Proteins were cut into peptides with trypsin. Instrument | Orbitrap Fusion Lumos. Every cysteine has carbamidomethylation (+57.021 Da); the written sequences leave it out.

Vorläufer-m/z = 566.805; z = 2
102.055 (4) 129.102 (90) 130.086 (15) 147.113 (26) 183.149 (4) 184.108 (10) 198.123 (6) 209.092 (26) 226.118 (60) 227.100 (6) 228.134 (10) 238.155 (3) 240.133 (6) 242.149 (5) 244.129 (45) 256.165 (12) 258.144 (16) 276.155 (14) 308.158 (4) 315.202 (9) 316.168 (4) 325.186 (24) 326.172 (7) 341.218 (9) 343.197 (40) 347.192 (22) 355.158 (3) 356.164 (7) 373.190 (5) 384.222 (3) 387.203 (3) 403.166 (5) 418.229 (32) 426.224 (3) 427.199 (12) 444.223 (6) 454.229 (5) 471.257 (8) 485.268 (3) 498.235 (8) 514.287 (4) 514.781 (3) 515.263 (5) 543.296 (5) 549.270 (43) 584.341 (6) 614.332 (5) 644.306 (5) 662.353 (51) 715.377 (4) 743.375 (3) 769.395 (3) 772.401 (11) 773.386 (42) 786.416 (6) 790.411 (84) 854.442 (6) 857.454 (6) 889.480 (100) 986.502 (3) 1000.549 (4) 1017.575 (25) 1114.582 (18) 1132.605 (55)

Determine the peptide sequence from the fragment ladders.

At charge 2+, a precursor m/z of 566.805 gives a neutral mass of 1131.595 Da.

y ladder (C-terminus first), start = water + proton (19.018):
y1 147.113: +128.095 = K
y2 276.155: +129.042 = E
y3 347.192: +71.037 = A
y4 418.229: +71.037 = A
y5 549.270: +131.041 = M
y6 662.353: +113.083 = L/I
y7 790.411: +128.058 = Q
y8 889.480: +99.069 = V
y9 1017.575: +128.095 = K
Subtracting the last y ion from MH+: 115.03 = D

b ladder, read from the N-terminal end, beginning with a proton (1.007):
b2 244.129: +243.122 = a mass that would fit D + K, or R + S
b3 343.197: +99.068 = V
b4 471.257: +128.060 = Q
b5 584.341: +113.084 = L/I
b6 715.377: +131.036 = M
b7 786.416: +71.039 = A
b8 857.454: +71.038 = A
b9 986.502: +129.048 = E
Last b -> MH+ - H2O (whole peptide): 128.09 = K

Peptide match DKVQLMAAEK; calc. mass 1131.596 Da. Note that the steps do not separate L from I.

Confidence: 99%
Marked peaks: E immonium (102.055), y1-18 (129.102), y1-17 (130.086), y1 (147.113), b2-18 (226.118), b2-17 (227.100), VQ internal (228.134), QL internal (242.149), b2 (244.129), y2-18 (258.144), y2 (276.155), a3 (315.202), LMA internal (316.168), b3-18 (325.186), b3-17 (326.172), VQL internal (341.218), b3 (343.197), y3 (347.192), QLM internal (373.190), LMAA internal (387.203), MAAE internal (403.166), y4 (418.229), QLMA internal (444.223), b4-17 (454.229), b4 (471.257), y5 (549.270), b5 (584.341), y6 (662.353), b6 (715.377), b7-17 (769.395), y7-18 (772.401), y7-17 (773.386), b7 (786.416), y7 (790.411), b8 (857.454), y8 (889.480), b9 (986.502), y9-17 (1000.549), y9 (1017.575), precursor (1132.605)